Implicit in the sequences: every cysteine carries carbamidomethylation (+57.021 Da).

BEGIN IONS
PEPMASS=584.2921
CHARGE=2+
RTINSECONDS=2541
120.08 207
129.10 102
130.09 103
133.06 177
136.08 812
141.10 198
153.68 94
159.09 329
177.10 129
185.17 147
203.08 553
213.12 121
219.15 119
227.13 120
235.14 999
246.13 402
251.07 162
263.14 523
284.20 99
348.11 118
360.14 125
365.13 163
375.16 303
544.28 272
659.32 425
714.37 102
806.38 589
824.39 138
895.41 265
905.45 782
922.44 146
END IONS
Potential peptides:
- YVVFDSQGPR (0.90)
PTMs: none
Calculated monoisotopic mass: 1166.5720 Da
Explained intensity: 52%
Taxon: Aspergillus oryzae
Precursor neutral mass: 1166.570 Da
Specificity: one end was not made by the enzyme
Residues the ladder does not order: Y1-V2, S6-R10
Labelled peaks: y5 = 544.28 | y6 = 659.32 | y7 = 806.38 | y8 = 905.45 | b2 = 263.14 | a2 = 235.14 | immonium F = 120.08 | immonium Y = 136.08

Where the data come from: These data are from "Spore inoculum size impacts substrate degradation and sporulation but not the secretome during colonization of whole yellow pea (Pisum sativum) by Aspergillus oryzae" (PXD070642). The study's record names Lathyrus oleraceus and Aspergillus oryzae RIB40. Experimental condition: material: aqueous extract of colonized pea; time: 7 days; medium: whole yellow pea (solid-state fermentation). The protease used was trypsin. Instrument | Orbitrap Exploris 480.